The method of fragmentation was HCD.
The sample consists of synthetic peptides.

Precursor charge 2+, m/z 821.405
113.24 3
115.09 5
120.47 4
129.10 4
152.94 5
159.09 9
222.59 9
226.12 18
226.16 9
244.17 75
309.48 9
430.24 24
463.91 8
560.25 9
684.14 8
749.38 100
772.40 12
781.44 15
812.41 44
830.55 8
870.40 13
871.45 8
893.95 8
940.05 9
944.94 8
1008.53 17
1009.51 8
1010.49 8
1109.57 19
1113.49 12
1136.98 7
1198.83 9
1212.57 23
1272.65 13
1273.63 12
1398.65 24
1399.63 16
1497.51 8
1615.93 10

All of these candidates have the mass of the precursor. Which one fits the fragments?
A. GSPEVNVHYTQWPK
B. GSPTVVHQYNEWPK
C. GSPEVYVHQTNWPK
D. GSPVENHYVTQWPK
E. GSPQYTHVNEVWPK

Candidate E: GSPQYTHVNEVWPK. Count of matched b and y ions: 5 for A, 5 for B, 6 for C, 5 for D and 12 for E.

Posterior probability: 99%
Annotated peaks:
| m/z | ion |
|---|---|
| 129.10 | y1-H2O |
| 159.09 | immonium W |
| 226.12 | internal PQ |
| 226.16 | y2-H2O |
| 244.17 | y2 |
| 430.24 | y3 |
| 749.38 | y12²⁺ |
| 772.40 | y6 |
| 812.41 | precursor-H2O²⁺ |
| 870.40 | b8 |
| 871.45 | y7 |
| 1008.53 | y8 |
| 1109.57 | y9 |
| 1113.49 | b10 |
| 1212.57 | b11 |
| 1272.65 | y10 |
| 1398.65 | b12 |